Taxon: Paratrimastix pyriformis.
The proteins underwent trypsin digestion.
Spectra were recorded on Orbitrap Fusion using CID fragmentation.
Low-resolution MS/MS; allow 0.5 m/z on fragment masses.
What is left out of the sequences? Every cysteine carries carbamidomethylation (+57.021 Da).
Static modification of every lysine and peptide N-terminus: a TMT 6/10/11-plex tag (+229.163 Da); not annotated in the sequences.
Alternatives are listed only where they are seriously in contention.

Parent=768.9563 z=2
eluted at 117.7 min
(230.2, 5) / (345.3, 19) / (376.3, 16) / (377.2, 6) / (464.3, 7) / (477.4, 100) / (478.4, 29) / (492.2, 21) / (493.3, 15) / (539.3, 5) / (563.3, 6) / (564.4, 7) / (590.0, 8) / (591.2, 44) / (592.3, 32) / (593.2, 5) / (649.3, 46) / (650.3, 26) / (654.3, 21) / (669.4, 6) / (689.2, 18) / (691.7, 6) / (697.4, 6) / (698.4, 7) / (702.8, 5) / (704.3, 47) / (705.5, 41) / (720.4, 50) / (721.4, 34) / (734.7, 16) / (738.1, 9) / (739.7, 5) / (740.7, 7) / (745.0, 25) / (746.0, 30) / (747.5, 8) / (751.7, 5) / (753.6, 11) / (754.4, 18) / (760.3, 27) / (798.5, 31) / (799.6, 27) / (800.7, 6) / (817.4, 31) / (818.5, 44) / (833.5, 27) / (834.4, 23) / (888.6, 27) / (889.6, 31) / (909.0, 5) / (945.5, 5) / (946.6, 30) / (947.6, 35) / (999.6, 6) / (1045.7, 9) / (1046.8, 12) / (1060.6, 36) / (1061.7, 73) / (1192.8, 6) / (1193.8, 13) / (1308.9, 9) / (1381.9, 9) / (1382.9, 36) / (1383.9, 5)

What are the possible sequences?
DFVLLAGDTK, almost certain

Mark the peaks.
345.3 (b1), 376.3 (y1), 464.3 (a2), 477.4 (y2), 478.4 (y2 isotope), 492.2 (b2), 563.3 (a3), 591.2 (b3), 649.3 (y4), 650.3 (y4 isotope), 704.3 (b4), 720.4 (y5), 817.4 (b5), 833.5 (y6), 888.6 (b6), 945.5 (b7), 946.6 (y7), 1045.7 (y8), 1060.6 (b8), 1192.8 (y9)

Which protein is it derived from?
Proteasome subunit beta (PAPYR_10881, A0ABQ8UAQ3), residues 11 to 20.

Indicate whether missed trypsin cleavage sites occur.
It has none.

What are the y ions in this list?
y1, y2, y4, y5, y6, y7, y8 and y9.

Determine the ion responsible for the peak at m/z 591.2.
The peak at m/z 591.2 is b3: the first 3 residues (DFV), charge 1+.